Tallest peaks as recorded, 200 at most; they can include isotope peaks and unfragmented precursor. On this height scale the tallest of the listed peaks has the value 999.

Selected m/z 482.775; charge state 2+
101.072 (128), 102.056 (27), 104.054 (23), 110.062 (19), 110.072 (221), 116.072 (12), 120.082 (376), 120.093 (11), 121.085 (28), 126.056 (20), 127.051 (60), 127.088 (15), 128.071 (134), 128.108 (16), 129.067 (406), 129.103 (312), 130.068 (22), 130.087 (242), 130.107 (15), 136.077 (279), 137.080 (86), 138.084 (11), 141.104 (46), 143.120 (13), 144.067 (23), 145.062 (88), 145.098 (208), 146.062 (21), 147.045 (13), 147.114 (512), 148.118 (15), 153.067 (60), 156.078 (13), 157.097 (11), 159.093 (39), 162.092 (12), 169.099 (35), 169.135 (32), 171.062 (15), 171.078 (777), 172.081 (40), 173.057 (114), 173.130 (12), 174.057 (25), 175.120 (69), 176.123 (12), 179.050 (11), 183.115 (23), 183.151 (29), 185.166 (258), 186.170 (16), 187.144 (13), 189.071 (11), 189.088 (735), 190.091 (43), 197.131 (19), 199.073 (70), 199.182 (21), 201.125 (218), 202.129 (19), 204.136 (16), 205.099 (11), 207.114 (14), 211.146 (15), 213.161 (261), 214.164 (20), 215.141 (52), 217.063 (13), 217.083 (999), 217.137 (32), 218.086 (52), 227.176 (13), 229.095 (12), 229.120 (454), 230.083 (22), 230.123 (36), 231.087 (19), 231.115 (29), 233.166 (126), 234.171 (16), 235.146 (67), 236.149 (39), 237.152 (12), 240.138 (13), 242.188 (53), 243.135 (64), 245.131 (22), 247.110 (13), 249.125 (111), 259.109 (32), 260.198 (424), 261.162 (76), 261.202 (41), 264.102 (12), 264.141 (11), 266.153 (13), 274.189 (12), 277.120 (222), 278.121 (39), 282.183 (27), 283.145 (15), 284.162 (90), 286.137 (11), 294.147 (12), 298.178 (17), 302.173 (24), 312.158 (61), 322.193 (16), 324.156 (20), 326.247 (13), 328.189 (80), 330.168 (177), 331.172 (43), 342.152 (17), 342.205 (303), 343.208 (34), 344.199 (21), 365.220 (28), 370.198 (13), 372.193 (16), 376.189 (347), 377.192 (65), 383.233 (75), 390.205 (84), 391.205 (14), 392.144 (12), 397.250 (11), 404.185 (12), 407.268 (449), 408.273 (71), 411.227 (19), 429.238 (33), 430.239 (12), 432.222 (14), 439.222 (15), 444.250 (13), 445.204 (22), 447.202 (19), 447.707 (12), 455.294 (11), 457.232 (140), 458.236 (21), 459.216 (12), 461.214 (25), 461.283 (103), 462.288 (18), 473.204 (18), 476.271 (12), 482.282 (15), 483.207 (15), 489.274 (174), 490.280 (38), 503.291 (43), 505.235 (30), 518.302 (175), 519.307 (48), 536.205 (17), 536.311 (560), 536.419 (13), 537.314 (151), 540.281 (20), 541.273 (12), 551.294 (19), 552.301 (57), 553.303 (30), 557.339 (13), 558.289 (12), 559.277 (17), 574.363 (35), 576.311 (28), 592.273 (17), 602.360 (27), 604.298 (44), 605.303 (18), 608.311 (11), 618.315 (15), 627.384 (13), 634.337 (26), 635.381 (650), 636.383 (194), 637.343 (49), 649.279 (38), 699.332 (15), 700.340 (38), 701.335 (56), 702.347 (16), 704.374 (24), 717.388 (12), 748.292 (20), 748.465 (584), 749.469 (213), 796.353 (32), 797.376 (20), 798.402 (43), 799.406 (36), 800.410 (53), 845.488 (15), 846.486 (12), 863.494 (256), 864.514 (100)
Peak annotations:
147.11,y1+ +K
260.20,y2+ +L
407.27,y3+ +F
536.31,y4+ +E
635.38,y5+ +V
748.47,y6+ +L
863.49,y7+ +D
217.08,b2+ +TD
330.17,b3+ +L
429.24,b4+ +V
129.10,y1-H2O+
130.09,y1-NH3+
242.19,y2-H2O+
518.30,y4-H2O+
845.49,y7-H2O+
199.07,b2-H2O+
312.16,b3-H2O+
411.23,b4-H2O+
189.09,a2+
302.17,a3+
185.17,internal LV-CO
201.13,internal DL-CO
213.16,internal LV
229.12,internal DL
233.17,internal FL-CO
249.13,internal EF-CO
259.11,internal EF-H2O
261.16,internal FL
277.12,internal EF
328.19,internal DLV
342.21,internal LVE
372.19,internal EFL-H2O
376.19,internal VEF
390.21,internal EFL
457.23,internal DLVE
489.27,internal LVEF
102.06,immonium E
120.08,immonium F
121.09,immonium F isotope
130.11,y1-H2O+ isotope
148.12,y1+ isotope
186.17,internal LV-CO isotope
190.09,a2+ isotope
202.13,internal DL-CO isotope
214.16,internal LV isotope
218.09,b2+ isotope
230.12,internal DL isotope
234.17,internal FL-CO isotope
261.20,y2+ isotope
278.12,internal EF isotope
331.17,b3+ isotope
343.21,internal LVE isotope
377.19,internal VEF isotope
391.21,internal EFL isotope
408.27,y3+ isotope
430.24,b4+ isotope
458.24,internal DLVE isotope
490.28,internal LVEF isotope
519.31,y4-H2O+ isotope
537.31,y4+ isotope
636.38,y5+ isotope
749.47,y6+ isotope
846.49,y7-H2O+ isotope
Best hit: TDLVEFLK
Posterior probability: 99%
Calculated mass: 963.5277 Da | Organism: Bombyx mori | Residues the ladder does not order: none

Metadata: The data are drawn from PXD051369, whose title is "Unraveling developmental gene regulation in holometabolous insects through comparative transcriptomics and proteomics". Source organism: Bombyx mori. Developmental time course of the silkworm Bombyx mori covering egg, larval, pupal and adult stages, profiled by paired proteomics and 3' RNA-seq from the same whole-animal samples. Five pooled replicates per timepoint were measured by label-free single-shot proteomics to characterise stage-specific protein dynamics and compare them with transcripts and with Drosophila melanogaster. Recorded for this sample: material: whole animal; time: egg, freshly laid (white); stage: egg. For digestion, trypsin was used. Measured on Orbitrap Exploris 480 (HCD).